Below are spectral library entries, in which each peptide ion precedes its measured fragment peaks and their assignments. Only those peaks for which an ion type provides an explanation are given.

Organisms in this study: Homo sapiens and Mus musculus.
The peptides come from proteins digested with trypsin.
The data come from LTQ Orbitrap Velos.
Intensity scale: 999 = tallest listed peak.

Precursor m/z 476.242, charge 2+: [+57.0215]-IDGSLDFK
120.081 199 [F immonium]
129.102 134 [y(1)-H2O]
130.086 73 [y(1)-NH3]
143.118 999 [a(1)]
147.113 90 [y(1)]
201.123 11 [internal-SL]
242.077 19 [internal-DGS-H2O]
258.145 46 [a(2)]
260.088 21 [internal-DGS]
276.170 24 [y(2)-H2O]
286.140 56 [b(2)]
294.181 249 [y(2)]
316.150 15 [internal-SLD]
343.161 17 [b(3)]
373.171 32 [internal-DGSL]
391.196 12 [y(3)-H2O]
409.207 54 [y(3)]
412.182 14 [b(4)-H2O]
522.292 22 [y(4)]
648.334 12 [y(6)-H2O]
666.345 118 [y(6)]
781.372 100 [y(7)]
Confidence: 0.90

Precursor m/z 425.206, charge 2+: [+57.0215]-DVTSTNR
112.087 62 [R-NH3 immonium]
145.061 464 [a(1)]
158.092 54 [y(1)-NH3]
173.056 60 [b(1)]
175.119 230 [y(1)]
244.129 999 [a(2)]
272.124 77 [b(2)]
272.135 63 [y(2)-NH3]
390.210 73 [y(3)]
477.241 204 [y(4)]
560.278 43 [y(5)-H2O]
578.289 916 [y(5)]
677.357 42 [y(6)]
Confidence: 0.90